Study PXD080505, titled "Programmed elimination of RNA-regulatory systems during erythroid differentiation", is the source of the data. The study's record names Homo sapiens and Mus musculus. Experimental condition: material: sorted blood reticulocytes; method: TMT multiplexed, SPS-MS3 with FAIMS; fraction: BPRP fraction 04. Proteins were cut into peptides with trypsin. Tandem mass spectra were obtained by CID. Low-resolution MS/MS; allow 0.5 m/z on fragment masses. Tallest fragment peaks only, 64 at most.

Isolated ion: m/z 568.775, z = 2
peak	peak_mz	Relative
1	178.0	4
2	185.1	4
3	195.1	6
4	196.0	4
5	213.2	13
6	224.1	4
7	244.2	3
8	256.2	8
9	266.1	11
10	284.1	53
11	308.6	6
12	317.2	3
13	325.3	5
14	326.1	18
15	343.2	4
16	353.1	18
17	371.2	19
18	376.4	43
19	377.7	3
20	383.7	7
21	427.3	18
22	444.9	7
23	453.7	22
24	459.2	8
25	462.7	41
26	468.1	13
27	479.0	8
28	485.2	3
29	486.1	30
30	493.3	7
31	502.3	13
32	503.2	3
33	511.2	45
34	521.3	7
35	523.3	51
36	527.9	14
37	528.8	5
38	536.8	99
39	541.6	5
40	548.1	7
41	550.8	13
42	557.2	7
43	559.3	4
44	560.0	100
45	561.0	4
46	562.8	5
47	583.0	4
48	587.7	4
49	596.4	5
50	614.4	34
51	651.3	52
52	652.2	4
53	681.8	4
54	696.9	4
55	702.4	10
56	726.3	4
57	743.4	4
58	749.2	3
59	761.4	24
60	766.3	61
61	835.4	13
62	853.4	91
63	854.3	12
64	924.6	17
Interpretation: DPASDQM[Oxidation]K[TMT6plex]
Est. probability: 0.99
Monoisotopic mass: 1135.5382 Da | Intensity explained: 74% | Precursor neutral mass: 1135.535 Da
Marked peaks:
ion	m/z
a2	185.1
b2-18	195.1
b2	213.2
a3	256.2
b3-18	266.1
b3	284.1
a4	343.2
b4-18	353.1
b4	371.2
y1	376.4
y5^2	427.3
y6-18^2	453.7
y6^2	462.7
b5-18	468.1
b5	486.1
y7-18^2	502.3
y7^2	511.2
y2	523.3
prec-18^2	560.0
b6-18	596.4
b6	614.4
y3	651.3
y3 iso1	652.2
b7-18	743.4
b7	761.4
y4	766.3
y5-18	835.4
y5	853.4
y5 iso1	854.3
y6	924.6